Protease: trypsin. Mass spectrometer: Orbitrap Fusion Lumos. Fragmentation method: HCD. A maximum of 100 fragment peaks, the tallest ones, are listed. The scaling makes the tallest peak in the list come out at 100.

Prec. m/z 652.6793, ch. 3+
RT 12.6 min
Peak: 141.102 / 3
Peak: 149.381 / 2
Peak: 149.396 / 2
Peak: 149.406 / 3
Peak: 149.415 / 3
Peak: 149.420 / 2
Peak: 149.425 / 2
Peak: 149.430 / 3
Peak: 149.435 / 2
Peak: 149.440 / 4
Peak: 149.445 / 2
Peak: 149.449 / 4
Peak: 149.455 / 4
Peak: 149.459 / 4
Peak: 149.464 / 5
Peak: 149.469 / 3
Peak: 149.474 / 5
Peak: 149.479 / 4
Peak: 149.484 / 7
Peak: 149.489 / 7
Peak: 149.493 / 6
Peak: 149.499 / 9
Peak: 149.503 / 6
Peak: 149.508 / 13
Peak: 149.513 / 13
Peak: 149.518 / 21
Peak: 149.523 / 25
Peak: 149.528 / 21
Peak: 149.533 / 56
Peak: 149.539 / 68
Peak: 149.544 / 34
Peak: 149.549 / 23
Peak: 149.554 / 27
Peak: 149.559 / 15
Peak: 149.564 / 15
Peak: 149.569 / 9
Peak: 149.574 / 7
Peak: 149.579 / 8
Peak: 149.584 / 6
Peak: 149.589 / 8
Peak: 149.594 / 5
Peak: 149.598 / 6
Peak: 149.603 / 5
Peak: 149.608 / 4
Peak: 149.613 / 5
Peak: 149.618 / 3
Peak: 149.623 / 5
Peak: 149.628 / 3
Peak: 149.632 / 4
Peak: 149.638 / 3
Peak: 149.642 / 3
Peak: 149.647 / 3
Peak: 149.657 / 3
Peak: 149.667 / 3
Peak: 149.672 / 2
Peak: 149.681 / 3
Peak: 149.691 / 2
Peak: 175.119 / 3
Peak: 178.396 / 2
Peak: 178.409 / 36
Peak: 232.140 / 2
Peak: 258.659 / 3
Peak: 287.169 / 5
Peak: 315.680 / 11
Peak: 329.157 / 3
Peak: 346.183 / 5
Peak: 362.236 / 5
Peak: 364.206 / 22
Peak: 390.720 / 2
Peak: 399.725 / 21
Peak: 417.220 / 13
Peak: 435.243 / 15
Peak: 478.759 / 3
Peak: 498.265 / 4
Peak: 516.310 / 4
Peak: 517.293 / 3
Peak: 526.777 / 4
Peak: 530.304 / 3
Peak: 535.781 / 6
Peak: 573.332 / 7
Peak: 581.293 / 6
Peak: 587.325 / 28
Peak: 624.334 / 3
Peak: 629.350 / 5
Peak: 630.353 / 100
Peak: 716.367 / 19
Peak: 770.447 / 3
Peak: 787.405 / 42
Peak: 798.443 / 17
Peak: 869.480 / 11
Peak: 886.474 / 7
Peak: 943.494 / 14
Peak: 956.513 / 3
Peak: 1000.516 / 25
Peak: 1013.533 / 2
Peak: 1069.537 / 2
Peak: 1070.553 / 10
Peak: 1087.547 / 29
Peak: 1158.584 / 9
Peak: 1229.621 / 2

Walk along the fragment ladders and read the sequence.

Given a precursor m/z of 652.6793 and a charge of 3+, the neutral mass equals 1955.016 Da.

y series read C-terminus first; origin at water plus a proton (19.018):
y1 175.119: +156.101 = R
y2 232.140: +57.021 = G
y3 346.183: +114.043 = N
y4 417.220: +71.037 = A
y5 530.304: +113.084 = L/I
y6 587.325: +57.021 = G
y7 716.367: +129.042 = E
y8 787.405: +71.038 = A
y9 886.474: +99.069 = V
y10 943.494: +57.020 = G
y11 1000.516: +57.022 = G
y12 1087.547: +87.031 = S
y13 1158.584: +71.037 = A
y14 1229.621: +71.037 = A
Gap from the last y ion to MH+: 726.40 = a stretch that the mass alone does not identify

b series | from N-terminus | start H+ (1.007):
b1 362.236: +361.229 = G with the terminal +304.21
b3 516.310: +154.074 = a gap that may be G + P (this step gives no order)
b4 573.332: +57.022 = G
b5 630.353: +57.021 = G
b7 798.443: +168.090 = a gap that may be A + P (this step gives no order)
b8 869.480: +71.037 = A
b9 956.513: +87.033 = S
b10 1013.533: +57.020 = G
b11 1070.553: +57.020 = G

b 630.353 plus y 1229.621 differs from the neutral mass plus two protons by 97.06 = P

What the steps support is (tmtpro)-G[154.074]GGPAASGGVAEGLANGR; they leave the rest open. Leu and Ile weigh the same, so both are written L.

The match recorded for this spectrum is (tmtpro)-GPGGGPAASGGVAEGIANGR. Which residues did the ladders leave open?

154.074 = PG (calculated 154.074)
Whole peptide: calculated 1955.015 Da, measured 1955.016.

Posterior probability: 99%
Peak assignments: 175.119: y1, 232.140: y2, 329.157: y3-NH3, 346.183: y3, 362.236: b1, 417.220: y4, 516.310: b3, 530.304: y5, 573.332: b4, 587.325: y6, 630.353: b5, 716.367: y7, 770.447: a7, 787.405: y8, 798.443: b7, 869.480: b8, 886.474: y9, 943.494: y10, 956.513: b9, 1000.516: y11, 1013.533: b10, 1069.537: y12-H2O, 1070.553: b11, 1087.547: y12, 1158.584: y13, 1229.621: y14